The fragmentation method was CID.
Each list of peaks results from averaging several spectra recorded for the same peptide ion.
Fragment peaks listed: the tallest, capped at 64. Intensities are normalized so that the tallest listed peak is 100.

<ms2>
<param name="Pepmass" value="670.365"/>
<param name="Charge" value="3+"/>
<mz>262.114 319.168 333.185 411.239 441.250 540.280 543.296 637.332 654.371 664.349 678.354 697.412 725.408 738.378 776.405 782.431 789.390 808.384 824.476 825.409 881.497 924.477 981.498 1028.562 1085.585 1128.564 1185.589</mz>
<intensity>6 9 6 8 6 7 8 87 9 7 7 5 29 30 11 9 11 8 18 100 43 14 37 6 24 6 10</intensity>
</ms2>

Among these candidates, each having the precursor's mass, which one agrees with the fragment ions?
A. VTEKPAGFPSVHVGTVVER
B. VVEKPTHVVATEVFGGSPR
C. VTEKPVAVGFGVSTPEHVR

The answer is VTEKPVAVGFGVSTPEHVR, option C.

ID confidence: 0.99
What each peak is: 262.114 -> internal-GFG | 319.168 -> y5²⁺ | 411.239 -> y3 | 441.250 -> b9²⁺ | 540.280 -> y4 | 543.296 -> b11²⁺ | 637.332 -> y5 | 654.371 -> b6 | 664.349 -> precursor-H2O³⁺ | 678.354 -> y13²⁺ | 697.412 -> a7 | 725.408 -> b7 | 738.378 -> y6 | 776.405 -> y15²⁺ | 808.384 -> y7-NH3 | 824.476 -> b8 | 825.409 -> y7 | 881.497 -> b9 | 924.477 -> y8 | 981.498 -> y9 | 1028.562 -> b10 | 1085.585 -> b11 | 1128.564 -> y10 | 1185.589 -> y11